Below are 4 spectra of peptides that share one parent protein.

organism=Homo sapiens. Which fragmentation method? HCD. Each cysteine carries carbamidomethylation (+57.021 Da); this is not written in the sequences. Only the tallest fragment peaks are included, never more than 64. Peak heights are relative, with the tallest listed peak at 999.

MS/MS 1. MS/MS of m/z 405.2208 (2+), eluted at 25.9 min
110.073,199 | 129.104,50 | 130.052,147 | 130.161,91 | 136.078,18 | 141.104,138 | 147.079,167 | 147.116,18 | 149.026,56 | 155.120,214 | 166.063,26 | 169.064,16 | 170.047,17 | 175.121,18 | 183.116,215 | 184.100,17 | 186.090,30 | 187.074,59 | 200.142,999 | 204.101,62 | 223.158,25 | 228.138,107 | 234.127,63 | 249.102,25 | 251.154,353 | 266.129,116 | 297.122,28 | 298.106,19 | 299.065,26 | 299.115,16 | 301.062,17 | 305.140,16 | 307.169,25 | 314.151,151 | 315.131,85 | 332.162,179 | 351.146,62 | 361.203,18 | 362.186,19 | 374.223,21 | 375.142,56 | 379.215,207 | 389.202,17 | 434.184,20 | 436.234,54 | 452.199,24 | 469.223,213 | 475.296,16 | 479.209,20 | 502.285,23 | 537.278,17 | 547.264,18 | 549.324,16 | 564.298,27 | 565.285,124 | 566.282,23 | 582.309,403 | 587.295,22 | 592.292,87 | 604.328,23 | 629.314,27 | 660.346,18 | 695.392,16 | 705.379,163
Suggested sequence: NILHQGQ
How sure: 99%
Fragment annotation:
110.073,199 = imm H | 129.104,50 = n/a | 130.052,147 = y1-NH3 | 130.161,91 = n/a | 136.078,18 = n/a | 141.104,138 = n/a | 147.079,167 = y1 | 147.116,18 = n/a | 149.026,56 = n/a | 155.120,214 = n/a | 166.063,26 = n/a | 169.064,16 = n/a | 170.047,17 = n/a | 175.121,18 = n/a | 183.116,215 = n/a | 184.100,17 = n/a | 186.090,30 = y2-H2O | 187.074,59 = y2-NH3 | 200.142,999 = a2 | 204.101,62 = y2 | 223.158,25 = int(LH-CO) | 228.138,107 = b2 | 234.127,63 = n/a | 249.102,25 = n/a | 251.154,353 = int(LH) | 266.129,116 = int(HQ) | 297.122,28 = n/a | 298.106,19 = n/a | 299.065,26 = n/a | 299.115,16 = n/a | 301.062,17 = n/a | 305.140,16 = n/a | 307.169,25 = n/a | 314.151,151 = y3-H2O | 315.131,85 = n/a | 332.162,179 = y3 | 351.146,62 = n/a | 361.203,18 = n/a | 362.186,19 = n/a | 374.223,21 = n/a | 375.142,56 = n/a | 379.215,207 = int(LHQ) | 389.202,17 = n/a | 434.184,20 = n/a | 436.234,54 = int(LHQG) | 452.199,24 = y4-NH3 | 469.223,213 = y4 | 475.296,16 = n/a | 479.209,20 = n/a | 502.285,23 = n/a | 537.278,17 = n/a | 547.264,18 = n/a | 549.324,16 = n/a | 564.298,27 = n/a | 565.285,124 = y5-NH3 | 566.282,23 = n/a | 582.309,403 = y5 | 587.295,22 = n/a | 592.292,87 = n/a | 604.328,23 = n/a | 629.314,27 = n/a | 660.346,18 = n/a | 695.392,16 = y6 | 705.379,163 = n/a

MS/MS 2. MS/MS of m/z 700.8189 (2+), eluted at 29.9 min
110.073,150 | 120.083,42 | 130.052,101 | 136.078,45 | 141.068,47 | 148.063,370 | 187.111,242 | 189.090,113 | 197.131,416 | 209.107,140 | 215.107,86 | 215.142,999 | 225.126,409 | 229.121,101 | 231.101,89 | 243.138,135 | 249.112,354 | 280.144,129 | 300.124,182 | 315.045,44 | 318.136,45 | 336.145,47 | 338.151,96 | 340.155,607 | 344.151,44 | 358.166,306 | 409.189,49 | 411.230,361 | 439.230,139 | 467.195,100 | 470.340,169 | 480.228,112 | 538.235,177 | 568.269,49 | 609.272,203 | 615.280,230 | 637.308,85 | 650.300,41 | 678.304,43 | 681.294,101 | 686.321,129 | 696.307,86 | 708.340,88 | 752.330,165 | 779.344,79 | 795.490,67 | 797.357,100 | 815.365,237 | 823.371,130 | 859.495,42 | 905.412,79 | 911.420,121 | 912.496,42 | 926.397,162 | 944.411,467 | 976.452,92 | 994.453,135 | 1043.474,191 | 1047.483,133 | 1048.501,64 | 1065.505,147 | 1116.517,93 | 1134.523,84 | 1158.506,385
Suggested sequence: ELDVEEAHAASTE
How sure: 99%
Fragment annotation:
110.073,150 = imm H | 120.083,42 = n/a | 130.052,101 = y1-H2O | 136.078,45 = n/a | 141.068,47 = n/a | 148.063,370 = y1 | 187.111,242 = int(DV-CO) | 189.090,113 = int(ST) | 197.131,416 = n/a | 209.107,140 = int(AH) | 215.107,86 = int(DV) | 215.142,999 = a2 | 225.126,409 = b2-H2O | 229.121,101 = int(LD) | 231.101,89 = y2-H2O | 243.138,135 = b2 | 249.112,354 = y2 | 280.144,129 = int(AHA) | 300.124,182 = n/a | 315.045,44 = n/a | 318.136,45 = y3-H2O | 336.145,47 = y3 | 338.151,96 = int(EAH) | 340.155,607 = b3-H2O | 344.151,44 = int(DVE) | 358.166,306 = b3 | 409.189,49 = int(EAHA) | 411.230,361 = n/a | 439.230,139 = b4-H2O | 467.195,100 = int(EEAH) | 470.340,169 = n/a | 480.228,112 = n/a | 538.235,177 = n/a | 568.269,49 = b5-H2O | 609.272,203 = n/a | 615.280,230 = y6 | 637.308,85 = n/a | 650.300,41 = n/a | 678.304,43 = n/a | 681.294,101 = n/a | 686.321,129 = y7 | 696.307,86 = n/a | 708.340,88 = n/a | 752.330,165 = n/a | 779.344,79 = n/a | 795.490,67 = n/a | 797.357,100 = y8-H2O | 815.365,237 = y8 | 823.371,130 = n/a | 859.495,42 = n/a | 905.412,79 = b8-H2O | 911.420,121 = n/a | 912.496,42 = n/a | 926.397,162 = y9-H2O | 944.411,467 = y9 | 976.452,92 = b9-H2O | 994.453,135 = b9 | 1043.474,191 = y10 | 1047.483,133 = b10-H2O | 1048.501,64 = n/a | 1065.505,147 = b10 | 1116.517,93 = n/a | 1134.523,84 = b11-H2O | 1158.506,385 = y11

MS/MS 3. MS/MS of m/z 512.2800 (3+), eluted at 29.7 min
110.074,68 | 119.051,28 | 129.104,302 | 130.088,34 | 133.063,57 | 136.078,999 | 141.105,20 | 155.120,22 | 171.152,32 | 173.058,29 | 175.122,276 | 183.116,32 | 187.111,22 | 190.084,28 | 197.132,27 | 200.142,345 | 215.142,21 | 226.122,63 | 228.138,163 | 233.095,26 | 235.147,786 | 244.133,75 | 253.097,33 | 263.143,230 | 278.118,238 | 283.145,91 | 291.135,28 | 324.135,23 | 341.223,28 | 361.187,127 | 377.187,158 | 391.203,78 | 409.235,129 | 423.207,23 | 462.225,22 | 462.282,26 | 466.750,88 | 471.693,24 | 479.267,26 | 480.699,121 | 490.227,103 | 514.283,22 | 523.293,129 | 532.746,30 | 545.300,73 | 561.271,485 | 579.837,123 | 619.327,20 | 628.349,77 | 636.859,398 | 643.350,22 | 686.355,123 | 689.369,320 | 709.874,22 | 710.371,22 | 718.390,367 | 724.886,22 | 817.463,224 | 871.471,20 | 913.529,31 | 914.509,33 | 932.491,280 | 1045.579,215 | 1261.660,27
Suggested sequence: VYNILDKKAEADR
How sure: 90%
Fragment annotation:
110.074,68 = n/a | 119.051,28 = n/a | 129.104,302 = n/a | 130.088,34 = n/a | 133.063,57 = n/a | 136.078,999 = imm Y | 141.105,20 = n/a | 155.120,22 = n/a | 171.152,32 = n/a | 173.058,29 = n/a | 175.122,276 = y1 | 183.116,32 = n/a | 187.111,22 = n/a | 190.084,28 = n/a | 197.132,27 = n/a | 200.142,345 = int(KA) | 215.142,21 = n/a | 226.122,63 = n/a | 228.138,163 = int(NI) | 233.095,26 = n/a | 235.147,786 = a2 | 244.133,75 = int(DK) | 253.097,33 = n/a | 263.143,230 = b2 | 278.118,238 = int(YN) | 283.145,91 = n/a | 291.135,28 = n/a | 324.135,23 = n/a | 341.223,28 = int(NIL) | 361.187,127 = y3 | 377.187,158 = b3 | 391.203,78 = int(YNI) | 409.235,129 = y7(2+) | 423.207,23 = n/a | 462.225,22 = n/a | 462.282,26 = n/a | 466.750,88 = y8(2+) | 471.693,24 = n/a | 479.267,26 = n/a | 480.699,121 = n/a | 490.227,103 = n/a | 514.283,22 = y9-H2O(2+) | 523.293,129 = y9(2+) | 532.746,30 = n/a | 545.300,73 = n/a | 561.271,485 = y5 | 579.837,123 = y10(2+) | 619.327,20 = n/a | 628.349,77 = y11-NH3(2+) | 636.859,398 = y11(2+) | 643.350,22 = n/a | 686.355,123 = n/a | 689.369,320 = y6 | 709.874,22 = y12-NH3(2+) | 710.371,22 = y12-NH3(2+) 13C | 718.390,367 = b6 | 724.886,22 = n/a | 817.463,224 = y7 | 871.471,20 = n/a | 913.529,31 = n/a | 914.509,33 = n/a | 932.491,280 = y8 | 1045.579,215 = y9 | 1261.660,27 = n/a

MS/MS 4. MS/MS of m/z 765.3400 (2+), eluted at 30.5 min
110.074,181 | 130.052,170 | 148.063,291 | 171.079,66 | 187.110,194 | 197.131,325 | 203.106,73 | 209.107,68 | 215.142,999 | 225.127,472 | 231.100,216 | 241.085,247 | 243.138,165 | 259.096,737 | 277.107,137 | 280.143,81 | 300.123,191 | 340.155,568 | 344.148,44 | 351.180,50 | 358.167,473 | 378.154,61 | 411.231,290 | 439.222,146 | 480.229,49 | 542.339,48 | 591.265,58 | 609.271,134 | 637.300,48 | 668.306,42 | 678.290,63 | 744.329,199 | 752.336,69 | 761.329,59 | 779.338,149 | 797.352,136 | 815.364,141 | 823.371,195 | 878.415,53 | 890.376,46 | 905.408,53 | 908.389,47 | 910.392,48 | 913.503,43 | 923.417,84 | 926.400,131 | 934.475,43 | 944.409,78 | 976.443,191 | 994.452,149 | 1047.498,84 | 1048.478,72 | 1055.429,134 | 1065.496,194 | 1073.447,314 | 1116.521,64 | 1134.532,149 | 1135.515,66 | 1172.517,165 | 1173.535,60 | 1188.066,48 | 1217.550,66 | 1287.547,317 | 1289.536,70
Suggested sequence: ELDVEEAHAASTEE
How sure: 99%
Fragment annotation:
110.074,181 = imm H | 130.052,170 = y1-H2O | 148.063,291 = y1 | 171.079,66 = n/a | 187.110,194 = n/a | 197.131,325 = n/a | 203.106,73 = int(TE-CO) | 209.107,68 = int(AH) | 215.142,999 = a2 | 225.127,472 = b2-H2O | 231.100,216 = int(TE) | 241.085,247 = n/a | 243.138,165 = b2 | 259.096,737 = y2-H2O | 277.107,137 = y2 | 280.143,81 = int(AHA) | 300.123,191 = n/a | 340.155,568 = b3-H2O | 344.148,44 = int(DVE) | 351.180,50 = int(AHAA) | 358.167,473 = b3 | 378.154,61 = y3 | 411.231,290 = n/a | 439.222,146 = b4-H2O | 480.229,49 = n/a | 542.339,48 = n/a | 591.265,58 = n/a | 609.271,134 = n/a | 637.300,48 = n/a | 668.306,42 = n/a | 678.290,63 = n/a | 744.329,199 = y7 | 752.336,69 = n/a | 761.329,59 = n/a | 779.338,149 = n/a | 797.352,136 = y8-H2O | 815.364,141 = y8 | 823.371,195 = n/a | 878.415,53 = n/a | 890.376,46 = n/a | 905.408,53 = b8-H2O | 908.389,47 = n/a | 910.392,48 = n/a | 913.503,43 = n/a | 923.417,84 = b8 | 926.400,131 = y9-H2O | 934.475,43 = n/a | 944.409,78 = y9 | 976.443,191 = b9-H2O | 994.452,149 = b9 | 1047.498,84 = b10-H2O | 1048.478,72 = n/a | 1055.429,134 = y10-H2O | 1065.496,194 = b10 | 1073.447,314 = y10 | 1116.521,64 = n/a | 1134.532,149 = b11-H2O | 1135.515,66 = n/a | 1172.517,165 = y11 | 1173.535,60 = n/a | 1188.066,48 = n/a | 1217.550,66 = n/a | 1287.547,317 = y12 | 1289.536,70 = n/a

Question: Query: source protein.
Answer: m7GpppX diphosphatase (DCPS, Q96C86).

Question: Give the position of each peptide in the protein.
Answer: ELDVEEAHAASTE (14-26), ELDVEEAHAASTEE (14-27), VYNILDKKAEADR (176-188), NILHQGQ (243-249).

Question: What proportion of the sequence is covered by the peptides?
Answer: In residues: 34 of 337, or 10%.